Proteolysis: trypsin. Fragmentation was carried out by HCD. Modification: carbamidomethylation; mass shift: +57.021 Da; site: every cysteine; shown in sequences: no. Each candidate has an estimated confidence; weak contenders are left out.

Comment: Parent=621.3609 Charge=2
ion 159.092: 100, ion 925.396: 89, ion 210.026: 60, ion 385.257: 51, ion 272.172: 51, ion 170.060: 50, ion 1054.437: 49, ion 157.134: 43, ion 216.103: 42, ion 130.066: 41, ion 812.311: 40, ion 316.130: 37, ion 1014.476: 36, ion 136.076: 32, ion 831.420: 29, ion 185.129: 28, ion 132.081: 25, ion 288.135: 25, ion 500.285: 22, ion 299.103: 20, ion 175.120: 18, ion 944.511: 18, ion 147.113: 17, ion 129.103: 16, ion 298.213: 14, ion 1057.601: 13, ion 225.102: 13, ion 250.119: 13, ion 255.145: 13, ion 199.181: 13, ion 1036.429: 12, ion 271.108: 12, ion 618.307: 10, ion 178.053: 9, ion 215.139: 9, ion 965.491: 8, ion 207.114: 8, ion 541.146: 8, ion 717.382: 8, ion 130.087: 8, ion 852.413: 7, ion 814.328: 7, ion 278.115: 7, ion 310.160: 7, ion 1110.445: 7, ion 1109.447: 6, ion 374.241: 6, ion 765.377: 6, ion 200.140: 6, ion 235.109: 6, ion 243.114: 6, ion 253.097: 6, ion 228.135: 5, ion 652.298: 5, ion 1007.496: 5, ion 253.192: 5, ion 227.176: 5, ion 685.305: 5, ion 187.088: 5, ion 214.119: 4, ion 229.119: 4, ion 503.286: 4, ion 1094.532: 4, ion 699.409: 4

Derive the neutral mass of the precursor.
(m/z − 1.00728) × 2 = 1240.707 Da.

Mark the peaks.
129.10 → y1-H2O+
130.09 → y1-NH3+
147.11 → y1+
157.13 → a2+
185.13 → b2+
298.21 → b3+
374.24 → y3+
503.29 → y4+
618.31 → y5+
717.38 → y6+
831.42 → y7+
944.51 → y8+
965.49 → b9-NH3+
1057.60 → y9+

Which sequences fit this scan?
AILLNVDENLK
Confidence: 99%
Alternative assignments: none

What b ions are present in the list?
b2 and b3.

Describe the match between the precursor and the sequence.
Theoretical m/z 621.3586; mass error +3.7 ppm.

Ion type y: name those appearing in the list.
y1, y3, y4, y5, y6, y7, y8 and y9.

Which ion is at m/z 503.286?
It is y4+ at m/z 503.286: the last 4 residues (ENLK), charge 1+.